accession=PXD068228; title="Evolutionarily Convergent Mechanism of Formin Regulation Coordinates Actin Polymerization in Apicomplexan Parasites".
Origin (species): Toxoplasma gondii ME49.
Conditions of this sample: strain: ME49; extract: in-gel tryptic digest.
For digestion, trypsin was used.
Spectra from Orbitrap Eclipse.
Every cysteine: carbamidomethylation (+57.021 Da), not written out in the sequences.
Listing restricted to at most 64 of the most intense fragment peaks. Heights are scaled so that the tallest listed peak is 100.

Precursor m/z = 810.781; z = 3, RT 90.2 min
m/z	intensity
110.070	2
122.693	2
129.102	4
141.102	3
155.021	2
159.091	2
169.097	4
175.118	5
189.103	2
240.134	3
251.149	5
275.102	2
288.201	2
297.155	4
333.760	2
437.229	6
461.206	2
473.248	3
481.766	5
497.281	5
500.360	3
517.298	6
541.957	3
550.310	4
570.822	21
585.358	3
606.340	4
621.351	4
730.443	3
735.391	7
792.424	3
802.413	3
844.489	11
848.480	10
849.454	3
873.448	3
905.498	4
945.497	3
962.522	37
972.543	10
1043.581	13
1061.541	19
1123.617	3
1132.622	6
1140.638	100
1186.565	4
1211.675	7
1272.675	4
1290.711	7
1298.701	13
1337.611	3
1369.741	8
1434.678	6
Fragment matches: y(1) = 175.118 | y(2) = 288.201 | y(4) = 500.360 | y(6) = 730.443 | y(7) = 844.489 | y(8) = 972.543 | y(9) = 1043.581 | y(10) = 1140.638 | y(10)(2+) = 570.822 | y(11) = 1211.675 | y(11)(2+) = 606.340 | y(12) = 1298.701 | y(13) = 1369.741 | b(2) = 251.149 | b(3) = 437.229 | b(4) = 550.310 | b(5) = 621.351 | b(6) = 735.391 | b(7) = 848.480 | b(8) = 905.498 | b(9) = 962.522 | b(9)(2+) = 481.766 | b(11) = 1132.622 | b(13) = 1290.711 | y(10)-NH3 = 1123.617 | b(9)-NH3 = 945.497 | b(9)-NH3(2+) = 473.248 | b(13)-H2O = 1272.675 | internal AP-CO = 141.102 | internal AP = 169.097 | internal APA = 240.134 | internal PAQ = 297.155 | immonium H = 110.070 | immonium W = 159.091
Ranked matches: {"LHWLANLGGVASAPAQNTELVLR": 0.99}
Modified residues: none; Calculated mass: 2429.3179 Da; Intensity explained: 81%; Bond coverage: 19 of 22; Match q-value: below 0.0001; Protein: glutamate--tRNA ligase (TGME49_263870, S8F214)